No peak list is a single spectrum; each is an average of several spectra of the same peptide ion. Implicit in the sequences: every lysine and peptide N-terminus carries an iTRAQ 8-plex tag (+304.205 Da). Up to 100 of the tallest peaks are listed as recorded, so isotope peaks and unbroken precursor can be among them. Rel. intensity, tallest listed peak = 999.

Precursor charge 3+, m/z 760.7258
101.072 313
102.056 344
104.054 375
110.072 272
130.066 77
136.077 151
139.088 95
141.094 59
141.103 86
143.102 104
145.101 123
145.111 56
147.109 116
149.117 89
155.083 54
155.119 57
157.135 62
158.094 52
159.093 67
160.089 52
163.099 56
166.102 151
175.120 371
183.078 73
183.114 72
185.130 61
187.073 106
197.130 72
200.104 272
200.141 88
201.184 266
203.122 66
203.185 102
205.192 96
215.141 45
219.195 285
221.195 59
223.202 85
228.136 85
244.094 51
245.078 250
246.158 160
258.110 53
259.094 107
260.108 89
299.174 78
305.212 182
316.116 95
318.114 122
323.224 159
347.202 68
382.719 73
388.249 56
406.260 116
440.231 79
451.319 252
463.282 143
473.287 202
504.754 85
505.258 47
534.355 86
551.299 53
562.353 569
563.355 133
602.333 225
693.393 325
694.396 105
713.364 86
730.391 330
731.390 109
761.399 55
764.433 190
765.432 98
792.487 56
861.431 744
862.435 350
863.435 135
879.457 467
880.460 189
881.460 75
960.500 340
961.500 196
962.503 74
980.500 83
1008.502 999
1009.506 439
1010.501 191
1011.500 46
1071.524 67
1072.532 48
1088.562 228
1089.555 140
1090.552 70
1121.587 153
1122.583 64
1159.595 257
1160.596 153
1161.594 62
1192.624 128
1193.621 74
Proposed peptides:
1. TGVMADEIAQVMQENLAR [almost certain, 99%]
Modified residues: only the fixed ones
Molecular formula: C88[13C]7H162N27[15N]O32S2
Share of listed intensity explained: 75%
Cleavages seen: 16 of 17
Protein match: Zinc transport protein ZntB (zntB, P64423)
Location: 248-265
Protein's organism: Escherichia coli
Stretches of unproven order: N15-L16
Ion assignments:
ion	m/z
imm. Q	101.072
imm. E	102.056
imm. M	104.054
int. IA-CO	157.135
y1-NH3+	158.094
y1+	175.120
int. IA	185.130
int. AD	187.073
int. AQ	200.104
int. QV-CO	200.141
int. QV	228.136
int. EN	244.094
int. DE	245.078
y2+	246.158
int. QE	258.110
int. MQ	260.108
int. AQV	299.174
cleaved tag	305.212
int. ADE	316.116
int. MAD	318.114
b1+	406.260
b2+	463.282
y4+	473.287
a3+	534.355
b3+	562.353
b3+ 13C	563.355
y5+	602.333
b4+	693.393
b4+ 13C	694.396
y6-NH3+	713.364
y6+	730.391
y6+ 13C	731.390
b5+	764.433
b5+ 13C	765.432
y7+	861.431
y7+ 13C	862.435
y7+ 13C2	863.435
b6+	879.457
b6+ 13C	880.460
b6+ 13C2	881.460
y8+	960.500
y8+ 13C	961.500
y8+ 13C2	962.503
a7+	980.500
b7+	1008.502
b7+ 13C	1009.506
b7+ 13C2	1010.501
b7+ 13C3	1011.500
y9-NH3+	1071.524
y9-NH3+ 13C	1072.532
y9+	1088.562
y9+ 13C	1089.555
y9+ 13C2	1090.552
b8+	1121.587
b8+ 13C	1122.583
y10+	1159.595
y10+ 13C	1160.596
y10+ 13C2	1161.594
b9+	1192.624
b9+ 13C	1193.621

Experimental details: Species of origin: Escherichia coli. Fragmentation mode: HCD.